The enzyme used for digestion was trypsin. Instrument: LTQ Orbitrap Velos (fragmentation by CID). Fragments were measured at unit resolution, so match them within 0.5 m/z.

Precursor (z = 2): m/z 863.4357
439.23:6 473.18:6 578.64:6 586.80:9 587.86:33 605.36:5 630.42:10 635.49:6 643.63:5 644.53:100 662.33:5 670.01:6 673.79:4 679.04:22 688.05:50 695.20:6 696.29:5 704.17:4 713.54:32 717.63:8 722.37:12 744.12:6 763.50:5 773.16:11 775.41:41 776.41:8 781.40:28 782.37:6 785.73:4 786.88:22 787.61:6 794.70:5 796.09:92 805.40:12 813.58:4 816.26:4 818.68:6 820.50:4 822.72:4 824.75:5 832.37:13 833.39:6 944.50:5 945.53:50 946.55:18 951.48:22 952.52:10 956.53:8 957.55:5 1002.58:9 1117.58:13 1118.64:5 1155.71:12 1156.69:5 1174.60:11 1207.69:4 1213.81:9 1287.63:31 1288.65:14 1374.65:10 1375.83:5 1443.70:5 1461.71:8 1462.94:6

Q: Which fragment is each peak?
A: 439.23 -> y4, 781.40 -> y8, 951.48 -> y10, 605.36 -> b5, 662.33 -> b6, 775.41 -> b7, 832.37 -> b8, 945.53 -> b9, 1002.58 -> b10, 1117.58 -> b11, 1174.60 -> b12, 1287.63 -> b13, 1374.65 -> b14, 1461.71 -> b15, 763.50 -> y8-H2O, 473.18 -> b3-H2O, 1443.70 -> b15-H2O, 776.41 -> b7 isotope, 782.37 -> y8 isotope, 833.39 -> b8 isotope, 946.55 -> b9 isotope, 952.52 -> y10 isotope, 1118.64 -> b11 isotope, 1288.65 -> b13 isotope, 1375.83 -> b14 isotope

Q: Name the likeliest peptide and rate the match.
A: [TMT6plex]-GM[Oxidation]GGGGLGLGDGLSSFV
Confidence in the match: confident
Close rivals: none

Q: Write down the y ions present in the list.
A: y4, y8 and y10.

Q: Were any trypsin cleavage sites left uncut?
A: Zero.

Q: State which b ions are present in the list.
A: b5, b6, b7, b8, b9, b10, b11, b12, b13, b14 and b15.

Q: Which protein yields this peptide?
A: ATP-dependent Clp protease proteolytic subunit (PECAL_6P04380, A0A8J2SWQ7), residues 240 to 256.